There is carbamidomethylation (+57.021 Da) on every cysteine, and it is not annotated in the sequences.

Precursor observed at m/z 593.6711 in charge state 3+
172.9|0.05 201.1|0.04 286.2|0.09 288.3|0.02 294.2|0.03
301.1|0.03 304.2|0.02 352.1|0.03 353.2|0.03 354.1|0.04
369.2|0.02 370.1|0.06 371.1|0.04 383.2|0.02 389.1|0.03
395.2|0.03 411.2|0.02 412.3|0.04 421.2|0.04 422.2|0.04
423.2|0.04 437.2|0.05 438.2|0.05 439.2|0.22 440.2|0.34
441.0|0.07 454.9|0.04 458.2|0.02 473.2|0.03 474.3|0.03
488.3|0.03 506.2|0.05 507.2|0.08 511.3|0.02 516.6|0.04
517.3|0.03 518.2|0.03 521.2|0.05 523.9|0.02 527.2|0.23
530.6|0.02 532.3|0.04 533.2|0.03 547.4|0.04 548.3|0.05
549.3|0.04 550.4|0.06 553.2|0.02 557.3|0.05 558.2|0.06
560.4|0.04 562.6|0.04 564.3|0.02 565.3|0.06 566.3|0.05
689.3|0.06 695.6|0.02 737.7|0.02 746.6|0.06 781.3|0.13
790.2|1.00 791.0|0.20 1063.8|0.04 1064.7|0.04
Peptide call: TVSDNAKPSPSPKPIIK (90%)
Formula: C79H135N21O25
Theoretical neutral mass: 1777.9938 Da
Precursor mass error: -1.3 ppm
Share of listed intensity explained: 41%
Cleavages seen: 3 of 16
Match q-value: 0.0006
Precursor neutral mass: 1777.991 Da
Fragment matches:
440.2 y8²⁺
1063.8 y10
532.3 y10²⁺
790.2 y15²⁺
527.2 y15³⁺
201.1 b2
781.3 y15-H2O²⁺ or y15-NH3²⁺

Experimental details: The origin of the sample is Trypanosoma cruzi Dm28c. Conditions of this sample: strain: Dm28c; treatment: pull-down bait TceIF4AIII. The digesting enzyme was trypsin. Instrument of acquisition: LTQ Orbitrap XL ETD. Fragments were measured at unit resolution, so match them within 0.5 m/z.